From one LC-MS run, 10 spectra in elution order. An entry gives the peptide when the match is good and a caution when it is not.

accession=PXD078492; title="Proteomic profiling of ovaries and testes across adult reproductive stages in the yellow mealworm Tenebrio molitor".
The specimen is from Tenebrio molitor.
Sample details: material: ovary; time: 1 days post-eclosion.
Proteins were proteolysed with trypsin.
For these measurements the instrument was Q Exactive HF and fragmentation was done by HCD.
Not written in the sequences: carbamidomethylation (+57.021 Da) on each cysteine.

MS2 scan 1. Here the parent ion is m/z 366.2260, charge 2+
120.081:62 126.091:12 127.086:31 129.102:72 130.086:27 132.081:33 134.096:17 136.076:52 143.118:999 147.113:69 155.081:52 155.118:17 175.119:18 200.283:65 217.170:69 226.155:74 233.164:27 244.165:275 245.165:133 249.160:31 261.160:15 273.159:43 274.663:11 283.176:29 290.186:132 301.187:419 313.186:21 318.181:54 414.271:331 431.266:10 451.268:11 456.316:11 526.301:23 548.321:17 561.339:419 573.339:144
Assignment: VGVGGRGK picked at isotope +2
ID confidence: 65%
Peak identities:
| m/z | ion |
|---|---|
| 147.113 | y1 +K |
| 573.339 | y6 |
| 313.186 | b4 |
| 526.301 | b6 +GR |
| 130.086 | y1-NH3 |
| 129.102 | a2 |

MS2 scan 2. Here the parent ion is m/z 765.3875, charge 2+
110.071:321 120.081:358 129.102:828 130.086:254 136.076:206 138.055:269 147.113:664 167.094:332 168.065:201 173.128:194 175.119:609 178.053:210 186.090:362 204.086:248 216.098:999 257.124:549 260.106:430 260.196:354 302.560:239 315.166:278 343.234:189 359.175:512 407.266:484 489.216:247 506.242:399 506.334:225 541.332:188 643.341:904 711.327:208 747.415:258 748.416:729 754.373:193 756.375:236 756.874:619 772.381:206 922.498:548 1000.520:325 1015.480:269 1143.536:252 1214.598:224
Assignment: TNVTNDIQPVNDAK picked at isotope +1
ID confidence: 75%
Peak identities:
| m/z | ion |
|---|---|
| 147.113 | y1 +K |
| 643.341 | y6 |
| 1214.598 | y11 |
| 216.098 | b2 +TN |
| 315.166 | b3 +V |
| 129.102 | y1-H2O |
| 130.086 | y1-NH3 |
| 754.373 | y7-NH3 |
| 756.375 | precursor-NH3^2+ |
| 756.874 | precursor-NH3^2+ M+1 |

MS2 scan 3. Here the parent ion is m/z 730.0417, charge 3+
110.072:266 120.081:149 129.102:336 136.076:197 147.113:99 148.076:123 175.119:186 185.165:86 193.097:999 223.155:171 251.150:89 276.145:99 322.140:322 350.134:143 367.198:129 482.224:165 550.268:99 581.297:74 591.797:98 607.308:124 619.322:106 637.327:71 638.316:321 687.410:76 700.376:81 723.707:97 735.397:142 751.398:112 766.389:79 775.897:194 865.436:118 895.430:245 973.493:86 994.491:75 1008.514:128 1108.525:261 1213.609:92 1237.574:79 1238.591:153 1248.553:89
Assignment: HIGSVHNLDPVNHNYGSLGR picked at isotope +2
ID confidence: 55%
Peak identities:
| m/z | ion |
|---|---|
| 175.119 | y1 +R |
| 766.389 | y7 |
| 1213.609 | y11 |
| 607.308 | y11^2+ |
| 251.150 | b2 +HI |
| 973.493 | b9 |
| 550.268 | y10-NH3^2+ |
| 223.155 | a2 |
| 110.072 | immonium H |
| 136.076 | immonium Y |

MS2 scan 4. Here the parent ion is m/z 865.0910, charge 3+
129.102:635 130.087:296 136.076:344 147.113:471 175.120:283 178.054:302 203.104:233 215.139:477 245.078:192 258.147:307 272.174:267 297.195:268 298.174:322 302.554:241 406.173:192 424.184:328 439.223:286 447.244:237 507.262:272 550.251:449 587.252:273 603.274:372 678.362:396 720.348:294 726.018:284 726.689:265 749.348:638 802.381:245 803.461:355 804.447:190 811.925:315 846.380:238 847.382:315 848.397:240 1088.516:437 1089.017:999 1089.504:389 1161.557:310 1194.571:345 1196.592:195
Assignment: TTLTPEQNKEDTSADKITDEVEK picked at isotope +1
ID confidence: 60%
Peak identities:
| m/z | ion |
|---|---|
| 147.113 | y1 +K |
| 720.348 | y6 |
| 1088.516 | y19^2+ |
| 203.104 | b2 +TT |
| 507.262 | b9^2+ |
| 129.102 | y1-H2O |
| 130.087 | y1-NH3 |
| 258.147 | y2-H2O |
| 298.174 | b3-H2O |
| 1089.017 | y19^2+ M+1 |

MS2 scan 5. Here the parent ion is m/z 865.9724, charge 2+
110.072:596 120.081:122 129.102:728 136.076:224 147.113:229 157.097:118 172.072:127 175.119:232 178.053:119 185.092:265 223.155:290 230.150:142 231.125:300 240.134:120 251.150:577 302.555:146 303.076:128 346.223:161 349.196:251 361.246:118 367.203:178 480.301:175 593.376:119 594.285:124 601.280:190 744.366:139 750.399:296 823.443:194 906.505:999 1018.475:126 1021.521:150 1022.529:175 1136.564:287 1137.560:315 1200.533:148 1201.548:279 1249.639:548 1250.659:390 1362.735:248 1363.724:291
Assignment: TKHLLDDPSYVATLR picked at isotope +2
ID confidence: 99%
Elemental formula: C77H125N21O24 | Bond coverage: 7 of 14
Peak identities:
| m/z | ion |
|---|---|
| 175.119 | y1 +R |
| 906.505 | y8 |
| 1021.521 | y9 +D |
| 1136.564 | y10 +D |
| 1249.639 | y11 +L |
| 1362.735 | y12 +L |
| 750.399 | y13^2+ +H |
| 230.150 | b2 +TK |
| 367.203 | b3 +H |
| 480.301 | b4 +L |
| 593.376 | b5 +L |
| 823.443 | b7 +DD |
| 349.196 | b3-H2O |
| 157.097 | PS-CO internal |
| 185.092 | PS internal |
| 223.155 | HL-CO internal |
| 251.150 | HL internal |
| 110.072 | immonium H |
| 136.076 | immonium Y |
| 1022.529 | y9 M+1 |
| 1137.560 | y10 M+1 |

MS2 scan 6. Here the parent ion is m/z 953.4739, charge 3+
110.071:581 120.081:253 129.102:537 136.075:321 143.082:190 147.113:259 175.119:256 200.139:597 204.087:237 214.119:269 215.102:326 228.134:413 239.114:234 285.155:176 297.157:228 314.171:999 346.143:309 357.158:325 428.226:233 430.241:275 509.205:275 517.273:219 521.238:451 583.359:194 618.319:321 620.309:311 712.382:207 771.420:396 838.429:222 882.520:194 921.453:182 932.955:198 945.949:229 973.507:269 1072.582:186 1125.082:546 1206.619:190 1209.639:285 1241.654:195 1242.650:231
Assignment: VDVMYPMQVEEVNLHVTTPQHVYK picked at isotope +2
ID confidence: 90%
Elemental formula: C128H198N32O38S2 | Bond coverage: 9 of 23
Peak identities:
| m/z | ion |
|---|---|
| 147.113 | y1 +K |
| 771.420 | y6 |
| 973.507 | y8 +TT |
| 1072.582 | y9 +V |
| 1209.639 | y10 +H |
| 1125.082 | y19^2+ |
| 1206.619 | y20^2+ +Y |
| 215.102 | b2 +VD |
| 314.171 | b3 +V |
| 129.102 | y1-H2O |
| 428.226 | y7-NH3^2+ |
| 346.143 | DVM internal |
| 357.158 | PMQ internal |
| 509.205 | DVMY internal |
| 110.071 | immonium H |
| 136.075 | immonium Y |

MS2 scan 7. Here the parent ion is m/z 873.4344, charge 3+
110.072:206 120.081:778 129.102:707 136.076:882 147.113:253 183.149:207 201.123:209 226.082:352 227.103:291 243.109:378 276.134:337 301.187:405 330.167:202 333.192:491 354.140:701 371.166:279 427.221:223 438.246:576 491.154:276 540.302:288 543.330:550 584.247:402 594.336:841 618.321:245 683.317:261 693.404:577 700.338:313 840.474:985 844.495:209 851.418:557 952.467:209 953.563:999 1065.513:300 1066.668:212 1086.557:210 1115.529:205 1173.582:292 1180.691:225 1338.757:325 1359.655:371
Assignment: QNQFTVSCQDAGTNILFVGVHGPK picked at isotope +1
ID confidence: 90%
Elemental formula: C114H177N33O36S | Bond coverage: 11 of 23
Peak identities:
| m/z | ion |
|---|---|
| 147.113 | y1 +K |
| 301.187 | y3 +GP |
| 438.246 | y4 +H |
| 594.336 | y6 +GV |
| 693.404 | y7 +V |
| 840.474 | y8 +F |
| 953.563 | y9 +L |
| 1180.691 | y11 +NI |
| 1338.757 | y13 +GT |
| 243.109 | b2 +QN |
| 371.166 | b3 +Q |
| 129.102 | y1-H2O |
| 226.082 | b2-NH3 |
| 354.140 | b3-NH3 |
| 700.338 | b6-H2O |
| 201.123 | TV internal |
| 276.134 | QF internal |
| 491.154 | SCQD internal |
| 110.072 | immonium H |
| 120.081 | immonium F |

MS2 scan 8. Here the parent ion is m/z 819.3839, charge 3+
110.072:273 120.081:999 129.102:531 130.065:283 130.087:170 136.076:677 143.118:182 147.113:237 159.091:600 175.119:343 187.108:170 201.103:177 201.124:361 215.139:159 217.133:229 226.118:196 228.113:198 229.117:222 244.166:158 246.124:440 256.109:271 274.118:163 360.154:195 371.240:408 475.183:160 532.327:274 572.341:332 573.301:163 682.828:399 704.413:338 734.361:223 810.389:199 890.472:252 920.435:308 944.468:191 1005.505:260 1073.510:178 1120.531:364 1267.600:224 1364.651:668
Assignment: RASAFNSWFENAEEDLTDPVR picked at isotope +2
ID confidence: 90%
Elemental formula: C107H156N30O37 | Bond coverage: 6 of 20
Peak identities:
| m/z | ion |
|---|---|
| 175.119 | y1 +R |
| 371.240 | y3 +PV |
| 944.468 | y8 |
| 1073.510 | y9 +E |
| 734.361 | b7 |
| 920.435 | b8 +W |
| 120.081 | immonium F |
| 159.091 | immonium W |

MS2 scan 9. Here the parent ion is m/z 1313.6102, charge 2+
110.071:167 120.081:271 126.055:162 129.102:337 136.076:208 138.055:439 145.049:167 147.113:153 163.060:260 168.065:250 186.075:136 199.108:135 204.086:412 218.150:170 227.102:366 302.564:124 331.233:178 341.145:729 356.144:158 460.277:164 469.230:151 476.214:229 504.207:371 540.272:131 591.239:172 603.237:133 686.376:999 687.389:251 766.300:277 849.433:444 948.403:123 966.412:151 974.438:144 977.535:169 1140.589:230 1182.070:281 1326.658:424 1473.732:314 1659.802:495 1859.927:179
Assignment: FDPENYSIWFGEYKYPEELAK picked at isotope +1
ID confidence: 99%
Elemental formula: C126H169N25O37 | Bond coverage: 14 of 20
Peak identities:
| m/z | ion |
|---|---|
| 147.113 | y1 +K |
| 218.150 | y2 +A |
| 331.233 | y3 +L |
| 460.277 | y4 +E |
| 686.376 | y6 +PE |
| 849.433 | y7 +Y |
| 977.535 | y8 +K |
| 1140.589 | y9 +Y |
| 1326.658 | y11 +GE |
| 1473.732 | y12 +F |
| 1659.802 | y13 +W |
| 1859.927 | y15 +SI |
| 1182.070 | y19^2+ |
| 603.237 | b5 |
| 766.300 | b6 +Y |
| 966.412 | b8 +SI |
| 129.102 | y1-H2O |
| 948.403 | b8-H2O |
| 199.108 | PE-CO internal |
| 227.102 | PE internal |
| 341.145 | PEN internal |
| 356.144 | PEE internal |
| 469.230 | PEEL internal |
| 504.207 | PENY internal |
| 591.239 | PENYS internal |
| 120.081 | immonium F |
| 136.076 | immonium Y |

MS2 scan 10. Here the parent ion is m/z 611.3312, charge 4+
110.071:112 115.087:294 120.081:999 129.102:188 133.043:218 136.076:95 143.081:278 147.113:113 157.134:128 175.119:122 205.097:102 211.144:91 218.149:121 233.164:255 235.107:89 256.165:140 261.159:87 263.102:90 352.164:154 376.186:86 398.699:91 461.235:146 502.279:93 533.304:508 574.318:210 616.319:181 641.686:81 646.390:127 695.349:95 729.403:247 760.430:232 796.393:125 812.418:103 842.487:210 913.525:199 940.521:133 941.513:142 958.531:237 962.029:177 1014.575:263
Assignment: AALFDPNRPTETITALINHFAK picked at isotope +2
ID confidence: 99%
Elemental formula: C111H174N30O32 | Bond coverage: 11 of 21
Peak identities:
| m/z | ion |
|---|---|
| 147.113 | y1 +K |
| 218.149 | y2 +A |
| 502.279 | y4 +HF |
| 616.319 | y5 +N |
| 729.403 | y6 +I |
| 842.487 | y7 +L |
| 913.525 | y8 +A |
| 1014.575 | y9 +T |
| 962.029 | y17^2+ |
| 641.686 | y17^3+ |
| 143.081 | b2 +AA |
| 256.165 | b3 +L |
| 129.102 | y1-H2O |
| 115.087 | a2 |
| 233.164 | LF-CO internal |
| 235.107 | FD-CO internal |
| 261.159 | LF internal |
| 263.102 | FD internal |
| 376.186 | LFD internal |
| 695.349 | PNRPTE internal |
| 110.071 | immonium H |
| 120.081 | immonium F |